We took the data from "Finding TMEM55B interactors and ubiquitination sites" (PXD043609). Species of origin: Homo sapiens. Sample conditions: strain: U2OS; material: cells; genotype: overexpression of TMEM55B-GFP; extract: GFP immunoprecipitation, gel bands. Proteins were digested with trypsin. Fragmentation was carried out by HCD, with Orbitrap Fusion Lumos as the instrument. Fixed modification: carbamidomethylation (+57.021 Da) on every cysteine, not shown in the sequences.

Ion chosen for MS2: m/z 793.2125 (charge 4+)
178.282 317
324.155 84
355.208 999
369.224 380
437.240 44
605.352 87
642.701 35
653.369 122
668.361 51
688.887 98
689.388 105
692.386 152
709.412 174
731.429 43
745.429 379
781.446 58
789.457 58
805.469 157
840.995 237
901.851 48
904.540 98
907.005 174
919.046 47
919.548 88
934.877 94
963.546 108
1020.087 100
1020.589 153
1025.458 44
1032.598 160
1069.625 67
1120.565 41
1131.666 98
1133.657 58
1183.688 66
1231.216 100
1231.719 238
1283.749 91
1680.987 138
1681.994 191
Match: RRLPADPSLALDALPPELLVQVLSHVPPR
Chance of being right: 0.90
Modifications: none
Chemical formula: C144H241N41O39
Monoisotopic mass: 3168.8135 Da
Precursor error: +2.3 ppm
Explained intensity: 82%
Bond coverage: 13 of 28
Source protein: F-box only protein 17 (FBXO17, Q96EF6)
Taxon: Homo sapiens
Measured neutral mass: 3168.821 Da
Residues the ladder does not order: R1-D6, P7-D12, P15-E17, H25-V26, P27-R29
Fragment matches:
  324.16 internal-PPE
  355.21 b6^2
  369.22 y3
  437.24 internal-LPPE
  605.35 y5
  642.70 b18^3
  653.37 b12^2
  688.89 b13^2
  689.39 b13^2 M+1
  692.39 y6
  709.41 b6
  745.43 b14^2
  805.47 y7
  841.00 y15^2
  904.54 y8
  907.01 b17^2
  963.55 b18^2
  1020.09 b19^2
  1020.59 b19^2 M+1
  1032.60 y9
  1069.63 b20^2
  1131.67 y10
  1133.66 b21^2
  1231.22 y23^2
  1231.72 y23^2 M+1
  1680.99 y15
  1681.99 y15 M+1